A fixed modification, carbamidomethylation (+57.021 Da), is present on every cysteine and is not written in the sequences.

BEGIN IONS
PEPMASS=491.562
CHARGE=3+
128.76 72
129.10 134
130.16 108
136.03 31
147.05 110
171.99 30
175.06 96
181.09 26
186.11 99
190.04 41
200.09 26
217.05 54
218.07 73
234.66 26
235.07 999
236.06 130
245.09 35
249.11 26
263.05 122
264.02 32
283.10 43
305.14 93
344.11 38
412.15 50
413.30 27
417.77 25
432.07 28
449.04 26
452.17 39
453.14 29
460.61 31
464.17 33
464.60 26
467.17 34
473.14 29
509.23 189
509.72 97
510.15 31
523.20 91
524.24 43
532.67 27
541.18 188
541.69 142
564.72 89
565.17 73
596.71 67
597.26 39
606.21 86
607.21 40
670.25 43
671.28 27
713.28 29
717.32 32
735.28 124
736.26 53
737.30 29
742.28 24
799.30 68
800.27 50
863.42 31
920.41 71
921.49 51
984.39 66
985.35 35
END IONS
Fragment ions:
129.10 → y1-H2O
147.05 → y1
200.09 → y2-H2O
218.07 → y2
235.07 → a2
263.05 → b2
305.14 → y3
452.17 → y4
464.17 → y8²⁺
523.20 → y5
541.18 → y10²⁺
606.21 → y11²⁺
670.25 → y6
799.30 → y7
984.39 → y9
985.35 → y9 isotope
Suggested sequence: DFEPGKEM[Oxidation]AFSAK
Reliability: 99%
Monoisotopic mass: 1471.6653 Da
Explained intensity: 46%
From protein: Trigger factor (tig, Q118P4)
Location: 103-115

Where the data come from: Sample organism: Trichodesmium erythraeum IMS101. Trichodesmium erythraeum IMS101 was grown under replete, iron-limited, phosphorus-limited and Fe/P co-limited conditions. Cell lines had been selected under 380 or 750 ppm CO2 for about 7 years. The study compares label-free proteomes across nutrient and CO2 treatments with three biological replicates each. Sample details: strain: IMS101. Digestion protease: trypsin. Instrument for these spectra: Orbitrap Fusion. Low-resolution MS/MS; allow 0.5 m/z on fragment masses.